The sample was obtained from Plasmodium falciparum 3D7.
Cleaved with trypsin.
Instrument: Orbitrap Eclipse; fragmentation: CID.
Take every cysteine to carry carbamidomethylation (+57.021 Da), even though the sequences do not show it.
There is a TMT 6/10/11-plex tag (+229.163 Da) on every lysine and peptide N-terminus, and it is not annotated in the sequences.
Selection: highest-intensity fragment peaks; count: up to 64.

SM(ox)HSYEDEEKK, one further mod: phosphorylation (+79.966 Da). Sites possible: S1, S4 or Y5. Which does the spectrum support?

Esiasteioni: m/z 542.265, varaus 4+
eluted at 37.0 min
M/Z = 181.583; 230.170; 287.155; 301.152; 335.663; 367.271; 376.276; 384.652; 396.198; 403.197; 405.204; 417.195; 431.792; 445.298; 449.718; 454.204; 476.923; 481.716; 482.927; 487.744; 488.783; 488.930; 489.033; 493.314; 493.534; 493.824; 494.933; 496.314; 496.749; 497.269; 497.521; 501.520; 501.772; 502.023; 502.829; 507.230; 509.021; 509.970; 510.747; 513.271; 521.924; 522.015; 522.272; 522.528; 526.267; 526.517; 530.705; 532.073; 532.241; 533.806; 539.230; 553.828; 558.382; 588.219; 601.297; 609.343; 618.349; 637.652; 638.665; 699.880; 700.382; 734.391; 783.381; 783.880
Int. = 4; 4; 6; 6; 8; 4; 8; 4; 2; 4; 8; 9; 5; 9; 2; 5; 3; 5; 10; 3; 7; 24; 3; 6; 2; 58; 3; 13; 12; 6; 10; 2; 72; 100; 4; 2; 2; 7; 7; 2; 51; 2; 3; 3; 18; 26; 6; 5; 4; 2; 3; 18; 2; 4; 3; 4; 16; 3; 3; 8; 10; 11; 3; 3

The site that agrees with b4 2+ at 384.652 and y7 2+ at 699.880 is S4 and not Y5. There is a fit between b3 2+ at 301.152, b3 at 601.297 and y8 2+ at 783.381 and S4, and none between b3 2+ at 301.152, b3 at 601.297 and y8 2+ at 783.381 and S1. The site turns out to be S4: SM(ox)HS(ph)YEDEEKK.

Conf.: 98%
Peak identities:
y1 376.28
y2 2+ 367.27
y3 2+ 431.79
y4 2+ 496.31
y5 2+ 553.83
y6 2+ 618.35
y7 2+ 699.88
y8 2+ 783.38
b3 601.30
b3 2+ 301.15
b4 2+ 384.65
b6 2+ 530.71
b7 2+ 588.22
y6-H2O 2+ 609.34
y8-H3PO4 2+ 734.39
b4-H3PO4 2+ 335.66
b5-H3PO4 2+ 417.20
b6-H3PO4 2+ 481.72
b7-H3PO4 2+ 539.23
parent-CH4SO 4+ 526.27
whole tag 230.17
parent-CH4SO 4+ isotope 526.52
y7 2+ isotope 700.38
y8 2+ isotope 783.88